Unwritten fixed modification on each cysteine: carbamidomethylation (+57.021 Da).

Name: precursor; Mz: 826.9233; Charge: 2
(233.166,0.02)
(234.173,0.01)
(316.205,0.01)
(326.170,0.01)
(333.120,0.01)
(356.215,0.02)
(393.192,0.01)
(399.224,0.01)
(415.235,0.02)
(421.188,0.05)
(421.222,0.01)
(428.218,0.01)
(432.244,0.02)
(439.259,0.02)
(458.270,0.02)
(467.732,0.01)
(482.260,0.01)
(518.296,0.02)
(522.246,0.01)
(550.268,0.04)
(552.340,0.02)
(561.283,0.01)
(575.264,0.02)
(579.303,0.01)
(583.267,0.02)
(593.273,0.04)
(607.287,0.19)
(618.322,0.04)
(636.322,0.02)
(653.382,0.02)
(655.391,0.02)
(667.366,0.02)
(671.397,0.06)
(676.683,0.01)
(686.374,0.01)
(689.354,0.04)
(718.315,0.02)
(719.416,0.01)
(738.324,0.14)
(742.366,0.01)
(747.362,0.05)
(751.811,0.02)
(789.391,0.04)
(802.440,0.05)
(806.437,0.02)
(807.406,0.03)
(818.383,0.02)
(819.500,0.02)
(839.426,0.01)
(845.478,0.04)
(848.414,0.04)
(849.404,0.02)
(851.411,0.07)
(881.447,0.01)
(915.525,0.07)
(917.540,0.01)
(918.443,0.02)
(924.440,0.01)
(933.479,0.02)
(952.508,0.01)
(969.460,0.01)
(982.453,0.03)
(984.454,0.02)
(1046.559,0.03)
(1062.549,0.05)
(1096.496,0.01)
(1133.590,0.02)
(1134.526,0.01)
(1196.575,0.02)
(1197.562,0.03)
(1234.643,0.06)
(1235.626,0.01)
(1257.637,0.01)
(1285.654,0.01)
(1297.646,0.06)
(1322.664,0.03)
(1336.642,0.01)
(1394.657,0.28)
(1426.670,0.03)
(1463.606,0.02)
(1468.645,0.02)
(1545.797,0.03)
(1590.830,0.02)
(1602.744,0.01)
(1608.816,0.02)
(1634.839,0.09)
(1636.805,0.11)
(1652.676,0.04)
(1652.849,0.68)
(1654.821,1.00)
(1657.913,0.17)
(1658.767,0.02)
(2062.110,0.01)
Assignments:
356.215 → b_3
421.222 → y_3
439.259 → b_4-18
458.270 → b_7^2
550.268 → y_4
607.287 → y_5
653.382 → b_5-18
671.397 → b_5
738.324 → y_6
802.440 → b_6
851.411 → y_7
915.525 → b_7
982.453 → y_8
1046.559 → b_8
1196.575 → y_9
1297.646 → y_10
1426.670 → y_11
1652.849 → prec
Best hit: IIETK[hydroxyisobutyryl]MLMGEVM[Oxidation]R
Confidence: 0.90
PTMs: hydroxyisobutyrylation on K5 and oxidation on M12 | Share of listed intensity explained: 34% | Cleavages seen: 9 of 12 | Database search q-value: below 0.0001 | Protein: V-type proton ATPase subunit D (Atp6v1d, P57746) | Precursor neutral mass: 1651.832 Da

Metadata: Taxon: Mus musculus. Experimental condition: material: kidney. The protease used was trypsin. Instrument of acquisition: timsTOF Pro. Peaks come from MaxQuant's processed lists, in which most multiply charged fragments are given as 1+.